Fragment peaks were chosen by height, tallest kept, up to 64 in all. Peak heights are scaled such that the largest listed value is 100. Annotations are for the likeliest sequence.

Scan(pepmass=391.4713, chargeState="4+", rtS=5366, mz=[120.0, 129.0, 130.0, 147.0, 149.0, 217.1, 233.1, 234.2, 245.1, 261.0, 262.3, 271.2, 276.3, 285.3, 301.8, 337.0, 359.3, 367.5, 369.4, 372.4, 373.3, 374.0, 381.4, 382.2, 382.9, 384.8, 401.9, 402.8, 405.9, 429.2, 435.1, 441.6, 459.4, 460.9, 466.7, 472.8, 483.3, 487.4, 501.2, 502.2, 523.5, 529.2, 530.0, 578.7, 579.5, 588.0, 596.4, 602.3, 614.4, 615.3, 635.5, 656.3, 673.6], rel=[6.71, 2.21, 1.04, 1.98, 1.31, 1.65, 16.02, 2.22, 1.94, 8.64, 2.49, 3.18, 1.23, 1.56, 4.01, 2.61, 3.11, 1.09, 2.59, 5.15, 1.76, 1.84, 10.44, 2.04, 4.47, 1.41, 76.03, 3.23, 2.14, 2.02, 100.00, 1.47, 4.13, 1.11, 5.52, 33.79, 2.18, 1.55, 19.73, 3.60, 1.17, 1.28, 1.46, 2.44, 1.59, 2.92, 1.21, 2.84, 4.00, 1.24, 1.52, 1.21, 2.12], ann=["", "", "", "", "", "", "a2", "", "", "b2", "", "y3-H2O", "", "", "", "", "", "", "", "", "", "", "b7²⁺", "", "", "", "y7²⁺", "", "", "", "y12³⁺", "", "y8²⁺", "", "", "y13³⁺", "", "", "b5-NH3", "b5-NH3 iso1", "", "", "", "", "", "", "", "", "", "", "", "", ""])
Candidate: FLSGLKDERVEAAK
Estimated probability: 0.90
Molecular formula: C69H115N19O22
Mass error: +6.2 ppm
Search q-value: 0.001
Observed mass: 1561.856 Da
Order not shown by the fragments: S3-K6, E8-K14

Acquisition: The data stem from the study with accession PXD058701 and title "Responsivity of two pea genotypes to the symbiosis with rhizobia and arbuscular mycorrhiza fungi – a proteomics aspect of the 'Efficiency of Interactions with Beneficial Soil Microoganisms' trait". The sample was obtained from Lathyrus oleraceus. The sample: strain: k-3358 (low responsive); material: root; treatment: Rhizobium leguminosarum bv. viciae RCAM 1026 + arbuscular mycorrhizal fungi; time: 4 weeks growth; medium: non-sterile soil. The protease used was trypsin. Peptides were fragmented with CID and the spectra were recorded on LTQ Orbitrap. Fragment masses are of low resolution, good to about 0.5 m/z.